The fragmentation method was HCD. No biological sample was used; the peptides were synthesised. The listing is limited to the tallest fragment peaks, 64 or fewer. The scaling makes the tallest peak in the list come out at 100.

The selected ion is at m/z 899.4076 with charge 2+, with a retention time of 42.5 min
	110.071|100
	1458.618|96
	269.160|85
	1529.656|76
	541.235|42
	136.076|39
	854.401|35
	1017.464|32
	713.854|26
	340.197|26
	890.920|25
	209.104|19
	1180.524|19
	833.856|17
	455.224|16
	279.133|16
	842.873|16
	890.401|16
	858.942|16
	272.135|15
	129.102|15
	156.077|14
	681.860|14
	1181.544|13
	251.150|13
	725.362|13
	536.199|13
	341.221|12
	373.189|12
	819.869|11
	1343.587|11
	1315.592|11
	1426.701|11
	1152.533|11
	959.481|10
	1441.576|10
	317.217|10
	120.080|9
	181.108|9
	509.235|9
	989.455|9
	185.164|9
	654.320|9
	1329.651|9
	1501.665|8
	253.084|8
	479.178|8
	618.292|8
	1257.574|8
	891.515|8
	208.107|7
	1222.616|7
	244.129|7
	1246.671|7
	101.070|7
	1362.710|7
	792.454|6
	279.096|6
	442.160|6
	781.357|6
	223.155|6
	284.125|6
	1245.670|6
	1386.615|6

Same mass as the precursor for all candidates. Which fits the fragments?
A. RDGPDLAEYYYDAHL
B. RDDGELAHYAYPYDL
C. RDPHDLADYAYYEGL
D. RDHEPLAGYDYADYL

Answer: A
The number of matched b and y ions is 18 for A, 2 for B, 2 for C and 2 for D.

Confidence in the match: confident, 99%
Annotation: [(269.160, "y2"), (340.197, "y3"), (455.224, "y4"), (618.292, "y5"), (781.357, "y6"), (1257.574, "y10"), (272.135, "b2"), (541.235, "b5"), (654.320, "b6"), (725.362, "b7"), (854.401, "b8"), (1017.464, "b9"), (509.235, "b9++"), (1180.524, "b10"), (1343.587, "b11"), (1458.618, "b12"), (1529.656, "b13"), (833.856, "b14++"), (251.150, "y2-H2O"), (1441.576, "b12-NH3"), (1152.533, "a10"), (1315.592, "a11"), (1501.665, "a13"), (890.401, "parent-H2O++"), (181.108, "internal-AH-CO"), (209.104, "internal-AH"), (279.096, "internal-YD"), (442.160, "internal-YYD"), (110.071, "immonium H"), (136.076, "immonium Y")]